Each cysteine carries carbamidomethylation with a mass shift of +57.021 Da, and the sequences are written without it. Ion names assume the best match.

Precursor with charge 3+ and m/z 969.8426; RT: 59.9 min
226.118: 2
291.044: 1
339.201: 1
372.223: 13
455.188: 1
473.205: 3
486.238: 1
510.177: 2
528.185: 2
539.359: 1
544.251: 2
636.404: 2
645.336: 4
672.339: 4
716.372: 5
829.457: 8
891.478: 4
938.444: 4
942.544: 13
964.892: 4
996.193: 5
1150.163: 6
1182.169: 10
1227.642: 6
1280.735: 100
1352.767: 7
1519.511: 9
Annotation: 372.22 -> y3+ +PQK, 645.34 -> y5+ +SW, 716.37 -> y6+ +A, 829.46 -> y7+ +L, 942.54 -> y8+ +I, 1280.74 -> y12+, 528.19 -> b6-H2O+, 938.44 -> b10-H2O+, 226.12 -> internal PQ, 339.20 -> internal PGAL, 473.21 -> internal PDLM(+15.99), 539.36 -> internal PSILK, 636.40 -> internal PSILKP
Putative IDs: {"GPSGSCPSILKPDLM(+15.99)APGALILASWPQK": "low"}
Measured neutral mass: 2906.506 Da

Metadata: Enzyme used for proteolysis: trypsin. Recorded on Q Exactive.